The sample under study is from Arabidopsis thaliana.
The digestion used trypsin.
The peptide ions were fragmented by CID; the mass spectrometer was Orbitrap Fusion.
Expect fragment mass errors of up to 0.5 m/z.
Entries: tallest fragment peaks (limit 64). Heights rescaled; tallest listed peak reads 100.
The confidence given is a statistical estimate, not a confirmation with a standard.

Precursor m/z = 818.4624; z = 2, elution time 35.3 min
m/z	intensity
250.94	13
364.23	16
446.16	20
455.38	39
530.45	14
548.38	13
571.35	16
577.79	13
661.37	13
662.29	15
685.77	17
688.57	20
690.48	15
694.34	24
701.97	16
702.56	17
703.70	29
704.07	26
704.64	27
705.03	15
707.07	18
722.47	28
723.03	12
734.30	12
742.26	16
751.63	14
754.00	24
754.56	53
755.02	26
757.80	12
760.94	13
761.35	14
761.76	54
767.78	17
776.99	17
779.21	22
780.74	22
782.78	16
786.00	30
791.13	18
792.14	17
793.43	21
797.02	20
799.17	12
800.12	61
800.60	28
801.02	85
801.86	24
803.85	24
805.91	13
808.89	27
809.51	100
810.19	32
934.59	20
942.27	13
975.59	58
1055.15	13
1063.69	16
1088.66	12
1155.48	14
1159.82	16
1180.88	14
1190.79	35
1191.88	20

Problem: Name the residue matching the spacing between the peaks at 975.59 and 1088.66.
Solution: The gap equals 113.07 and corresponds to leucine or isoleucine (L/I), which has a residue mass of 113.08.

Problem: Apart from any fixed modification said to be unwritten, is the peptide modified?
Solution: Modifications to report: none.

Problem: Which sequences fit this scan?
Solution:
- SYLIAISGEKKPAMK - secure, 99%

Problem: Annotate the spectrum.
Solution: precursor-18^2+ (809.51), y9 (975.59), b11 (1190.79), y4 (446.16), b11 isotope (1191.88), b9 (934.59), y6 (702.56), b3 (364.23), y11 (1159.82), b5-18 (530.45), b5 (548.38), b6 (661.37), y10 (1088.66)